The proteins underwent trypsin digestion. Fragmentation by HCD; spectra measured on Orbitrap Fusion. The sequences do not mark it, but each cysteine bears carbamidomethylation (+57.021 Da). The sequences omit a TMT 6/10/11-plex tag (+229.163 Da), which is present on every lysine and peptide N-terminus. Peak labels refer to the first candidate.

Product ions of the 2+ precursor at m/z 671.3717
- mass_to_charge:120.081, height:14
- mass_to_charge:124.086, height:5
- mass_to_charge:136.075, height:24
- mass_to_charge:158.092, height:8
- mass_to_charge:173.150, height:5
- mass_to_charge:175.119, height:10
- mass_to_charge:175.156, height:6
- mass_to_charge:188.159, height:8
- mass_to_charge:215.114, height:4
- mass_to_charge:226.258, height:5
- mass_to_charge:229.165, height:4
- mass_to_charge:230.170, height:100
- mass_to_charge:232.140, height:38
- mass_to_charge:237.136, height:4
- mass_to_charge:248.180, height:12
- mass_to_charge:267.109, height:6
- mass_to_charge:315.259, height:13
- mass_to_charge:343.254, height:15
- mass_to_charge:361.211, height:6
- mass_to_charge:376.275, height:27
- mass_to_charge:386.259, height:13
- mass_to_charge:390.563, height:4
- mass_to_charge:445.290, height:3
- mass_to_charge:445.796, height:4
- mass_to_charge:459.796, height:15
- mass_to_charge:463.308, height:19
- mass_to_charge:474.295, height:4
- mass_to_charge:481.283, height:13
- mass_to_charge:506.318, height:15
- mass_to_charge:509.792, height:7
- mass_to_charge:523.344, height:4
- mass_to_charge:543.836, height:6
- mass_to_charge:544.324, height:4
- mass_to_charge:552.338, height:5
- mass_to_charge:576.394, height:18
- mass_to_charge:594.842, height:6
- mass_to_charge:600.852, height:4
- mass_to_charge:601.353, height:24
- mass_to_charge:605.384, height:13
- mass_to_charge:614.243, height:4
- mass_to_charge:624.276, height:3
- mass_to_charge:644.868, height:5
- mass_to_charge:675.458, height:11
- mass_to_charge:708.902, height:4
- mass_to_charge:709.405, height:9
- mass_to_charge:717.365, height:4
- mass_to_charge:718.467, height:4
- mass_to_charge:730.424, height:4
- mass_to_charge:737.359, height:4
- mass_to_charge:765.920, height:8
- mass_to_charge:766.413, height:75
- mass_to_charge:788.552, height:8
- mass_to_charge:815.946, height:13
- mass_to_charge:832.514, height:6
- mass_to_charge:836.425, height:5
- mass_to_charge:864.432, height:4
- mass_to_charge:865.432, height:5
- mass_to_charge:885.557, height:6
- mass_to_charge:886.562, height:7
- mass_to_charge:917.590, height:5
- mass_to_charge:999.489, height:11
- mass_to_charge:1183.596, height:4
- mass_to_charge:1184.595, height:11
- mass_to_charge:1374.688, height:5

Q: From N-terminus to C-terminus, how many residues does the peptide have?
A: Its length is 10 residues.

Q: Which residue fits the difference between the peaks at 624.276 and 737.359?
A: A difference of 113.083 is observed; it matches leucine or isoleucine (L/I), residue mass 113.084.

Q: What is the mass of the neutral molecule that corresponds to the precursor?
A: 1340.729 Da, calculated as (m/z − 1.00728) × 2.

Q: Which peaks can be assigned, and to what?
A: 175.119 (y1 +R) | 232.140 (y2 +G) | 624.276 (y6) | 737.359 (y7 +I) | 836.425 (y8 +V) | 999.489 (y9 +Y) | 343.254 (b1 +I) | 506.318 (b2 +Y) | 605.384 (b3 +V) | 718.467 (b4 +I) | 832.514 (b6 +GG) | 158.092 (y1-17) | 215.114 (y2-17) | 315.259 (a1) | 136.075 (Imm-Y) | 230.170 (whole tag)

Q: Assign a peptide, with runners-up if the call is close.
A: IYVIGGYDGR
Est. probability: 99%

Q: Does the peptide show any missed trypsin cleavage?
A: The peptide contains none.

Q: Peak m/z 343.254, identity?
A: m/z 343.254 = b1; the first residue (I), charge 1+.